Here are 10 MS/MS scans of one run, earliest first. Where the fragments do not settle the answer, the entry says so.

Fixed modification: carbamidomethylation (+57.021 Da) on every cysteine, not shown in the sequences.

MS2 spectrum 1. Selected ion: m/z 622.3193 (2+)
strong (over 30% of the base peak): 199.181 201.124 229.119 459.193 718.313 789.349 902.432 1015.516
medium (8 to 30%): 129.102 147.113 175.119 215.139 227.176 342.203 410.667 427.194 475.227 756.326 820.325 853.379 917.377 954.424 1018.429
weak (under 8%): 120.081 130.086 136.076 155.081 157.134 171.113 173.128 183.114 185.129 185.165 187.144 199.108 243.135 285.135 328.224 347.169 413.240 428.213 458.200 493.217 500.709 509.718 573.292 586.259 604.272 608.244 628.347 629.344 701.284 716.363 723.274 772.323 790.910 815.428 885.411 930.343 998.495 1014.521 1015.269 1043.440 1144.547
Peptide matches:
#1 VEIIANEQGN(+0.98)R (98%)
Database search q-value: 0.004
Observed mass: 1242.624 Da
Order not shown by the fragments: V1-E2, G9-N10
Peak identities:
* 789.349 = y7+
* 229.119 = b2+
* 902.432 = y8+
* 1015.516 = y9+
* 201.124 = a2+
* 718.313 = y6+
* 199.181 = internal II-CO
* 342.203 = b3+
* 175.119 = y1+
* 227.176 = internal II
* 475.227 = y4+
* 215.139 = internal EI-CO
* 604.272 = y5+
* 772.323 = y7-NH3+
* 701.284 = y6-NH3+
* 347.169 = y3+
* 885.411 = y8-NH3+
* 243.135 = internal EI
* 458.200 = y4-NH3+
* 998.495 = y9-NH3+
* 586.259 = y5-H2O+
* 157.134 = internal IA-CO
* 185.129 = internal IA
* 428.213 = internal IANE

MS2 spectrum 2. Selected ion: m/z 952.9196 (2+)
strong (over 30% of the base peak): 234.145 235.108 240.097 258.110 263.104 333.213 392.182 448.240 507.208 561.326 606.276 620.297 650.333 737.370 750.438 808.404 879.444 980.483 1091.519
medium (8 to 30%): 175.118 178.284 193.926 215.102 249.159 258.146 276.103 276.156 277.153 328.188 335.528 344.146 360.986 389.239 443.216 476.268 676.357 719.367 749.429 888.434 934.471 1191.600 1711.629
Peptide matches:
#1 DFEQEM(+15.99)AMVASSSSLEK (55%)
#2 DFEQEMAM(+15.99)VASSSSLEK (35%)
Localization is not certain.
Observed mass: 1903.825 Da
Peak identities under the best match:
* 235.108 = a2+
* 737.370 = y7+
* 808.404 = y8+
* 263.104 = b2+
* 650.333 = y6+
* 258.146 = y2-H2O+
* 719.367 = y7-H2O+
* 276.156 = y2+
* 476.268 = y4+
* 389.239 = y3+

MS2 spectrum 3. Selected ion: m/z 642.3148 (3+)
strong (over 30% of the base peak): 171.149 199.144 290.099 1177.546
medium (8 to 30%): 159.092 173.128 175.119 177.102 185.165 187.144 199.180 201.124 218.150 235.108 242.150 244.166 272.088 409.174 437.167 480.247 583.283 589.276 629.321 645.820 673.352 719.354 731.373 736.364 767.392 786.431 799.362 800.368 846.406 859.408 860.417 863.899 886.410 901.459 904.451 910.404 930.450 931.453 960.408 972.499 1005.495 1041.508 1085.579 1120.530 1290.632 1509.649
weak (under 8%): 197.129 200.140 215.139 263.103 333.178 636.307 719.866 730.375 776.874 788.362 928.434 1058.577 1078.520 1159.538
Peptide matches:
#1 VVSSDFIGDTHSSIFDAK (99%)
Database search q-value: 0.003
Observed mass: 1923.923 Da
Order not shown by the fragments: S12-I14, A17-K18
Peak identities:
* 171.149 = a2+
* 1177.546 = y11+
* 199.144 = b2+
* 290.099 = internal SSD
* 218.150 = y2+
* 437.167 = internal SSDF
* 863.899 = y16++
* 1290.632 = y12+
* 1005.495 = y9+
* 767.392 = y7+
* 904.451 = y8+
* 589.276 = y11++
* 719.354 = y13++
* 645.820 = y12++
* 480.247 = y4+
* 272.088 = internal SSD-H2O
* 1120.530 = y10+
* 201.124 = y2-NH3+
* 235.108 = internal DF-CO
* 263.103 = internal DF
* 730.375 = b7-H2O+
* 200.140 = y2-H2O+
* 333.178 = y3+
* 776.874 = y14++
* 636.307 = precursor-H2O+++
* 1159.538 = y11-H2O+

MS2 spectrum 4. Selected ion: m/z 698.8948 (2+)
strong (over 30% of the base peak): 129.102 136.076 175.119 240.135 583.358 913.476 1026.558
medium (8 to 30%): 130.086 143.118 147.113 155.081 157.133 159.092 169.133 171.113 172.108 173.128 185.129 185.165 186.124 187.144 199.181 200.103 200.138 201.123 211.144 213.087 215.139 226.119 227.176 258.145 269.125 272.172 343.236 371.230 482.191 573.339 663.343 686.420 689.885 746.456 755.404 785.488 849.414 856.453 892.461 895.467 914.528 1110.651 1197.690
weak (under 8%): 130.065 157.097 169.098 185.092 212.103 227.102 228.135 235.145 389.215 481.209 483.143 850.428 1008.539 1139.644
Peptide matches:
#1 QASPN(+0.98)IVIALAGNK (95%)
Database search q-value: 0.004
Observed mass: 1395.775 Da
Order not shown by the fragments: Q1-A2, P4-I6, A9-L10, A11-N13
Peak identities:
* 129.102 = y1-H2O+
* 147.113 = y1+
* 1110.651 = y11+
* 130.086 = y1-NH3+
* 686.420 = y7+
* 785.488 = y8+
* 200.103 = b2+
* 689.885 = precursor-H2O++
* 573.339 = y6+
* 1197.690 = y12+
* 172.108 = a2+
* 269.125 = b3-H2O+
* 482.191 = b5-NH3+
* 389.215 = y4+
* 481.209 = b5-H2O+

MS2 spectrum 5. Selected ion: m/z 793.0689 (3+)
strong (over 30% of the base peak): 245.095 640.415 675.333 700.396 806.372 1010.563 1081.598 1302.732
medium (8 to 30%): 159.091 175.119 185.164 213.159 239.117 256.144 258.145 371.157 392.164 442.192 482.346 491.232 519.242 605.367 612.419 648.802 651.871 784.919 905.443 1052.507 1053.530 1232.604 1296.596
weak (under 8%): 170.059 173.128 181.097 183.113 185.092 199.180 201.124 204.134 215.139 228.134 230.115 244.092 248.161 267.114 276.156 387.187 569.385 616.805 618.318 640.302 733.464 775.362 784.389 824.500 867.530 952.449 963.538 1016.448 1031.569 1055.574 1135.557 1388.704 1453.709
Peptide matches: unidentified
Observed mass: 2376.185 Da

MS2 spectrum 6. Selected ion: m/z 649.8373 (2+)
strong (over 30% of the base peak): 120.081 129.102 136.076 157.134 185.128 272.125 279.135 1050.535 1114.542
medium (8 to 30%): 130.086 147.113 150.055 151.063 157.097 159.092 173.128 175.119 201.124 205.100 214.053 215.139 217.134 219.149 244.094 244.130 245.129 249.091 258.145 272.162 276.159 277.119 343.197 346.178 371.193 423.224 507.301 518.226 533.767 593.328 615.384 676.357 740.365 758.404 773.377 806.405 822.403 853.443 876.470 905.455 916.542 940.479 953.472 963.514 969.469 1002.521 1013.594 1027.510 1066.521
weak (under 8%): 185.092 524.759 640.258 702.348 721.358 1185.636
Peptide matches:
#1 ALSSSLM(+15.99)GIFEK (99%)
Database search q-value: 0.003
Observed mass: 1297.660 Da
Order not shown by the fragments: A1-L2, G8-I9
Peak identities:
* 157.134 = a2+
* 120.081 = immonium F
* 1114.542 = y10+
* 185.128 = b2+
* 129.102 = y1-H2O+
* 147.113 = y1+
* 593.328 = y5+
* 423.224 = y3+
* 740.365 = y6+
* 940.479 = y8+
* 963.514 = y9-CH4SO+
* 1027.510 = y9+
* 130.086 = y1-NH3+
* 853.443 = y7+
* 276.159 = y2+
* 258.145 = y2-H2O+
* 272.162 = b3+

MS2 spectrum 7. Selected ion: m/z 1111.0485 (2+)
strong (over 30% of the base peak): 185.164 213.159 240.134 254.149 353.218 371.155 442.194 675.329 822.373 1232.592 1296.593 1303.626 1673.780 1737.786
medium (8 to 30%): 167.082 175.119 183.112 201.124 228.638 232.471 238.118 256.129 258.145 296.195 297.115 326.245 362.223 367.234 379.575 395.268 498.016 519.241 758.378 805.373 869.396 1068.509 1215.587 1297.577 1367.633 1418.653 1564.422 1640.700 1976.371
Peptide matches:
#1 VIISAPSADAPMFVM(+15.99)GVNED(+14.02)K (70%)
#2 VIISAPSADAPMFVM(+15.99)GVNE(+14.02)DK (20%)
Localization is not certain.
Observed mass: 2220.082 Da
Peak identities under the best match:
* 213.159 = b2+
* 185.164 = a2+
* 1296.593 = y11+
* 1232.592 = y11-CH4SO+
* 1673.780 = y16-CH4SO+
* 371.155 = internal PSAD
* 822.373 = y7+
* 675.329 = y6+
* 442.194 = internal PSADA
* 1737.786 = y16+
* 1367.633 = y12+
* 395.268 = b4-H2O+
* 1068.509 = y9+
* 183.112 = internal IS-H2O
* 238.118 = internal SAP-H2O
* 519.241 = y4+
* 869.396 = y16++
* 201.124 = internal IS
* 256.129 = internal SAP
* 258.145 = y2-H2O+
* 326.245 = b3+

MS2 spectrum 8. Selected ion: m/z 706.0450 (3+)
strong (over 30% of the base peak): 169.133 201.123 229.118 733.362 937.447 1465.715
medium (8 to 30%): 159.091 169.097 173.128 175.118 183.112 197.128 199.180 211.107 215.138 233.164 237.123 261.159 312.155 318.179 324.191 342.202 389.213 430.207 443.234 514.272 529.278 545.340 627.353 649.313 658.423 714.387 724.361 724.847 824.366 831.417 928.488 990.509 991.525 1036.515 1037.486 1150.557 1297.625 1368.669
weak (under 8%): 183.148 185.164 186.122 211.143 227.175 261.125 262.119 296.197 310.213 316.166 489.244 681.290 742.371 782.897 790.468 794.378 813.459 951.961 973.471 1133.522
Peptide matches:
#1 EVILPVPAFNVIN(-17.03)GGSHAGNK (70%)
#2 another sequence or form (30%)
Observed mass: 2115.113 Da
Peak identities:
* 733.362 = y15++
* 937.447 = y10+
* 229.118 = b2+
* 201.123 = a2+
* 1465.715 = y15+
* 169.133 = internal PV-CO
* 1150.557 = y12+
* 342.202 = b3+
* 824.366 = y9+
* 197.128 = internal PV
* 529.278 = internal PAFNV
* 430.207 = internal PAFN
* 169.097 = internal PA
* 1036.515 = y11+
* 1297.625 = y13+
* 324.191 = b3-H2O+
* 261.159 = y2+
* 724.847 = y15-NH3++
* 199.180 = internal IL-CO
* 1368.669 = y14+
* 831.417 = y17++
* 211.107 = b2-H2O+
* 649.313 = y13++
* 318.179 = y3+
* 928.488 = b19++
* 389.213 = y4+
* 724.361 = y15-H2O++
* 316.166 = internal PAF
* 211.143 = internal LP
* 183.148 = internal LP-CO
* 262.119 = internal FN
* 227.175 = internal IL
* 1133.522 = y12-NH3+
* 310.213 = internal LPV
* 782.897 = y16++

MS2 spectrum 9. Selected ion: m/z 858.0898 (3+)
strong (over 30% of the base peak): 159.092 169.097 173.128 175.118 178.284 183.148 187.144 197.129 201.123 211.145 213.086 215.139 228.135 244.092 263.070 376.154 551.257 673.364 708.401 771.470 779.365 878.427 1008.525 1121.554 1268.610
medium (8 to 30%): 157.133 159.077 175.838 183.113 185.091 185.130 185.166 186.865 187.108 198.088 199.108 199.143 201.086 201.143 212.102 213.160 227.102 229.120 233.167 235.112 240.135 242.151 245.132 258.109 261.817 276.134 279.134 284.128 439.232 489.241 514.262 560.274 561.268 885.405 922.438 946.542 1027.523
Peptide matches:
#1 M(+15.99)DLIAIPDFAAGAMENWGLVTYR as its M+2 isotope (90%)
Observed mass: 2571.248 Da (M+2 peak)
Order not shown by the fragments: M1-D2, P7-A13, M14-E15, N16-W17, G18-V20, T21-Y22
Peak identities:
* 175.118 = y1+
* 376.154 = b3+
* 159.092 = immonium W
* 708.401 = y6+
* 1008.525 = y8+
* 1268.610 = y10+
* 673.364 = b6+
* 263.070 = b2+
* 560.274 = b5+
* 439.232 = y3+
* 489.241 = b4+

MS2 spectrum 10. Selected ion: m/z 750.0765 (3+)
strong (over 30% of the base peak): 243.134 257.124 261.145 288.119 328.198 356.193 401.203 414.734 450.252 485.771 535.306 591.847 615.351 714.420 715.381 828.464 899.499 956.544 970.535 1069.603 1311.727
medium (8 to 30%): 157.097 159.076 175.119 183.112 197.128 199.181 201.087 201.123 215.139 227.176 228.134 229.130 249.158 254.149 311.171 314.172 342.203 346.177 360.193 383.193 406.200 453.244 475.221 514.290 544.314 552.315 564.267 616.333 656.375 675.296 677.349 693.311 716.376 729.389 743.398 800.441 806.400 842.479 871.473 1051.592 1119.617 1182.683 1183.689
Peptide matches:
#1 VGAGAPVYLAAVLEYLSAEILE (99%)
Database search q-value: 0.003
Observed mass: 2247.208 Da
Order not shown by the fragments: V1-G2, G4-A5, Y15-I20, L21-E22
Peak identities:
* 261.145 = y2+
* 970.535 = b11+
* 715.381 = b8+
* 288.119 = internal SAE
* 1069.603 = b12+
* 401.203 = internal LSAE
* 1311.727 = b14+
* 257.124 = internal GAGA
* 828.464 = b9+
* 243.134 = y2-H2O+
* 615.351 = internal PVYLAA
* 356.193 = b5+
* 328.198 = a5+
* 899.499 = b10+
* 552.315 = b7+
* 360.193 = internal PVY
* 544.314 = internal PVYLA
* 406.200 = internal LEY
* 453.244 = b6+
* 228.134 = b3+
* 157.097 = b2+
* 1051.592 = b12-H2O+
* 1183.689 = b13+ iso1
* 1182.683 = b13+
* 314.172 = internal AEI
* 342.203 = internal VLE

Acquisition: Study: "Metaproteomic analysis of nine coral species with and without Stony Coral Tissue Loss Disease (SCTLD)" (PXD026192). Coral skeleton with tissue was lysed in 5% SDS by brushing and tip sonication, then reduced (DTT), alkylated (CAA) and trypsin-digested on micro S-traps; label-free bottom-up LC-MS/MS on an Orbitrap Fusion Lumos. Sample details: organism: Meandrina meandrites; material: coral nubbin (tissue with skeleton). The peptides result from digestion with trypsin. Instrument used: Orbitrap Fusion Lumos.